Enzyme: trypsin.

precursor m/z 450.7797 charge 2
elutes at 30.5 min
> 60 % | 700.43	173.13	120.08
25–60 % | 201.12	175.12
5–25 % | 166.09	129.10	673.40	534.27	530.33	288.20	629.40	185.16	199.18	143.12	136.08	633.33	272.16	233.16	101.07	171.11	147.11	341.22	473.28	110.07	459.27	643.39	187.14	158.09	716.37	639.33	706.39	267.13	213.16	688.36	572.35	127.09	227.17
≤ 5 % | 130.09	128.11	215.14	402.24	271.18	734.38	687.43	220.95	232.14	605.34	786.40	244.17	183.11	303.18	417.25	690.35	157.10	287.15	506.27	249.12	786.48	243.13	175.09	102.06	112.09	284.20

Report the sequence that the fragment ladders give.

The precursor m/z of 450.7797 at charge 2+ translates to a neutral mass of 899.545 Da.

Reading the y ions from the C-terminus, with water plus a proton (19.018) as the start:
y1 175.12: +156.10 = R
y2 288.20: +113.08 = L/I
y3 417.25: +129.05 = E
y4 530.33: +113.08 = L/I
y5 629.40: +99.07 = V
y6 700.43: +71.03 = A
How far from the last y ion to MH+? 200.12 = possibly L/I + S, or T + V (order not shown)

b series, read from the N-terminus, starting from a proton (1.007):
b2 201.12: +200.11 = possibly L/I + S, or T + V (order not shown)
b3 272.16: +71.04 = A

These steps get as far as [200.11]AVLELR, leaving the gaps open. Mass does not tell L from I, so L stands for either.

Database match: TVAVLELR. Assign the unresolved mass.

Gap 200.11 -> TV (200.116)
Total: 899.544 Da calculated, 899.545 Da from the precursor.

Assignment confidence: 0.99
Assignments:
- y1, 175.12
- y2, 288.20
- y3, 417.25
- y4, 530.33
- y5, 629.40
- y6, 700.43
- b2, 201.12
- b3, 272.16
- y1-NH3, 158.09
- y2-NH3, 271.18
- b2-H2O, 183.11
- a2, 173.13
- a3, 244.17
- int(VA-CO), 143.12
- int(VA), 171.11
- int(VL-CO), 185.16
- int(VL), 213.16
- int(LE-CO), 215.14
- int(LE), 243.13
- int(AVL), 284.20
- E immonium, 102.06
- R-NH3 immonium, 112.09